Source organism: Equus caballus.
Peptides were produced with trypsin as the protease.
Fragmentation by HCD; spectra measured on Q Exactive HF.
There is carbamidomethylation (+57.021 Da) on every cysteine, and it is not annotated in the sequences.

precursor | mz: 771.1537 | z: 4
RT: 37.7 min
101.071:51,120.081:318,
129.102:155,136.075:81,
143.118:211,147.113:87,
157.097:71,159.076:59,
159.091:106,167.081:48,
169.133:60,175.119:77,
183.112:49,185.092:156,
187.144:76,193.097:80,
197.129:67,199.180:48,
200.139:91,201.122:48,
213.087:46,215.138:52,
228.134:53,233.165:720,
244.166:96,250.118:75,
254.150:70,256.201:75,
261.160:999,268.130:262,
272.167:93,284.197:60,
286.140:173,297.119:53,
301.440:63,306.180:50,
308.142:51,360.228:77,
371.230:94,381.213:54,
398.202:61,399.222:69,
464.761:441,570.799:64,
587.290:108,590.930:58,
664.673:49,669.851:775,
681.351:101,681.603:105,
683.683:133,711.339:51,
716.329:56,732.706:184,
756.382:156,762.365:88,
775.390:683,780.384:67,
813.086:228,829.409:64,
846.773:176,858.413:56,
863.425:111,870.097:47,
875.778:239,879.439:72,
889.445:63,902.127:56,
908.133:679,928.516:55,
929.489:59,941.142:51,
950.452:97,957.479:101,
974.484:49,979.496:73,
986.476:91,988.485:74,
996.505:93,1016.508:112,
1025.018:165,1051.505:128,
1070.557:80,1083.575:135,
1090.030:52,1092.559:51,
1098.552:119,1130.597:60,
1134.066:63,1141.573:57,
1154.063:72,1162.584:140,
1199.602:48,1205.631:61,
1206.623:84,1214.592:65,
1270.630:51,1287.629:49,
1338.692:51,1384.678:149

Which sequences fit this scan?
LFVPSTIGAFGPTSPRDPTPDLCVQRPR, firm

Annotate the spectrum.
b2 at 261.160, y11 2+ at 669.851, a2 at 233.165, y21 3+ at 775.390, y25 3+ at 908.133, y7 2+ at 464.761, F immonium at 120.081, internal-PST-H2O at 268.130, y24 3+ at 875.778, y22 3+ at 813.086, y19 3+ at 732.706, y23 3+ at 846.773, internal-PST at 286.140, y18 2+ at 1025.018, internal-PS at 185.092, y20 3+ at 756.382, y21 2+ at 1162.584, y18 3+ at 683.683, y19 2+ at 1098.552, y18-NH3 2+ at 1016.508, y25 4+ isotope at 681.603, y25 4+ at 681.351, y17 2+ at 996.505, internal-VQ-CO at 200.139, b3 at 360.228, y1 at 175.119, internal-TI-CO at 187.144, y21-NH3 2+ at 1154.063, internal-PS-CO at 157.097, internal-PSTI at 399.222, internal-VP at 197.129, y9 2+ at 570.799, y20 2+ at 1134.066, internal-VP-CO at 169.133, y7 at 928.516, internal-VQ at 228.134, y19-NH3 2+ at 1090.030, internal-TI at 215.138, y11 at 1338.692, Q immonium at 101.071, y26 3+ at 941.142, y17 3+ at 664.673, internal-PS-H2O at 167.081, internal-DP at 213.087